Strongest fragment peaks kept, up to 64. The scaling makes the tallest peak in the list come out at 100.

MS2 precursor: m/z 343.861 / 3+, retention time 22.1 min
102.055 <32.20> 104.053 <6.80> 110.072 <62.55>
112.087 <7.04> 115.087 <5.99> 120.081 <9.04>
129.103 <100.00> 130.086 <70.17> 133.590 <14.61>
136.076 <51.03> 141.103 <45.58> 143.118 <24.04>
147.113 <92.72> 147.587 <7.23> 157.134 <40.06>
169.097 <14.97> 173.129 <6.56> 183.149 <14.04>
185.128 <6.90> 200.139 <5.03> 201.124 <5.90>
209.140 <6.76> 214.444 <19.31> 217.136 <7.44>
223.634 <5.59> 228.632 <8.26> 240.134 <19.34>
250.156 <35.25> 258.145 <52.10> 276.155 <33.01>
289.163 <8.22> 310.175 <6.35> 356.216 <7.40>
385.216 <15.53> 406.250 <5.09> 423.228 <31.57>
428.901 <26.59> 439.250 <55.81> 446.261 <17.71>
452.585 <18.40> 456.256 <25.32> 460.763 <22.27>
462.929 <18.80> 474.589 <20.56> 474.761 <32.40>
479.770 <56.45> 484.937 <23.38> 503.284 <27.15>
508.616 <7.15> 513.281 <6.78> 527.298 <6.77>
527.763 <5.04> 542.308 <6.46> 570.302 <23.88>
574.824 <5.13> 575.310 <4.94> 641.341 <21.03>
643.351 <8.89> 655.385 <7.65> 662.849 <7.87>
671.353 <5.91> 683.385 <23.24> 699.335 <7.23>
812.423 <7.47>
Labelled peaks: y1 +K 147.113, y2 +E 276.155, y4 +GI 446.261, y4²⁺ 223.634, y5 +G 503.284, y8²⁺ +RDA 423.228, y9²⁺ +L 479.770, b2 +AL 185.128, b4 +RD 456.256, b4²⁺ 228.632, b5 +A 527.298, b7 +GG 641.341, y1-H2O 129.103, y1-NH3 130.086, y2-H2O 258.145, a2 157.134, internal LRD 385.216, immonium E 102.055, immonium R-NH3 112.087
Best candidate: ALRDAGGIEK
ID confidence: 0.99
Other contenders: none found
Molecular formula: C43H76N14O15; Share of listed intensity explained: 47%; Cleavages seen: 8 of 9; Protein: Catenin delta-2 (Ctnnd2, O35927); Protein positions: 1002-1011; Organism: Mus musculus; Neutral mass: 1028.561 Da; Order not shown by the fragments: R3-D4

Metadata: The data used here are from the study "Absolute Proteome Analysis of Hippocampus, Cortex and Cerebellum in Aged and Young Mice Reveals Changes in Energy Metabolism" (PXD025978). Derived from Mus musculus. Recorded for this sample: strain: C57BL/10J; extract: SDS lysate, MED FASP LysC and trypsin digest. The protein sample was treated with trypsin for digestion. MS/MS on Q Exactive HF, fragmentation by HCD.